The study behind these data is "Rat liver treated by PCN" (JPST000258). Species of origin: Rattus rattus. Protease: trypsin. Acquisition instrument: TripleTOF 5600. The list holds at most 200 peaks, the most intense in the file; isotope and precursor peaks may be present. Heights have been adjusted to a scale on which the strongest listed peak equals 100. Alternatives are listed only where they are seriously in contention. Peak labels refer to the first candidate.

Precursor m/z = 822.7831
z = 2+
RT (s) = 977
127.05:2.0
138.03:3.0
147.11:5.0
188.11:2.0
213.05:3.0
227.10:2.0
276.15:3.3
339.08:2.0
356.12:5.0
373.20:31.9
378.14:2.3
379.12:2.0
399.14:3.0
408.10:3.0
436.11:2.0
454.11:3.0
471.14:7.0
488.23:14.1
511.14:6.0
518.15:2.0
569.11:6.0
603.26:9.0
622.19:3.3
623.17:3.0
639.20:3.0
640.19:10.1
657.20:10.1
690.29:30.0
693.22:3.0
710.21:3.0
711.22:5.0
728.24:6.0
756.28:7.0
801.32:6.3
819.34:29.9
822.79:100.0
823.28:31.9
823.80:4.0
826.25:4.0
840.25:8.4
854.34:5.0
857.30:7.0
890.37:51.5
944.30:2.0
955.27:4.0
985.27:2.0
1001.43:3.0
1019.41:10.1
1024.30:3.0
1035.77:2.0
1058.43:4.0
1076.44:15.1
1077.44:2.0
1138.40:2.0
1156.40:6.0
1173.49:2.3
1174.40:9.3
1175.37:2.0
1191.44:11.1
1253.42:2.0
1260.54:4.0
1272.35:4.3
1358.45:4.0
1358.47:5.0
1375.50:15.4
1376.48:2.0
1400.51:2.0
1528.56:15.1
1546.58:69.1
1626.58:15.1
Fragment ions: 147.11 -> y1 +K; 276.15 -> y2 +E; 373.20 -> y3 +P; 488.23 -> y4 +D; 603.26 -> y5 +D; 690.29 -> y6 +S; 819.34 -> y7 +E; 890.37 -> y8 +A; 1019.41 -> y9 +E; 1076.44 -> y10 +G; 1191.44 -> y11 +D; 1358.47 -> y12 +S(+79.97); 569.11 -> b5; 955.27 -> b9; 1272.35 -> b12 +SDD; 801.32 -> y7-H2O; 1058.43 -> y10-H2O; 1375.50 -> y13-H3PO4; 356.12 -> b4-H3PO4; 471.14 -> b5-H3PO4; 657.20 -> b7-H3PO4; 728.24 -> b8-H3PO4; 857.30 -> b9-H3PO4; 1024.30 -> b10-H2O; 227.10 -> int PE; 1077.44 -> y10 M+1
Likeliest peptide: GNDS(+79.97)DGEAESDDPEK (0.99)
Molecular formula: C59H90N17O36P; Precursor mass error: +2.7 ppm; Explained intensity: 45%; Neutral mass: 1643.552 Da; Order not shown by the fragments: G1-D3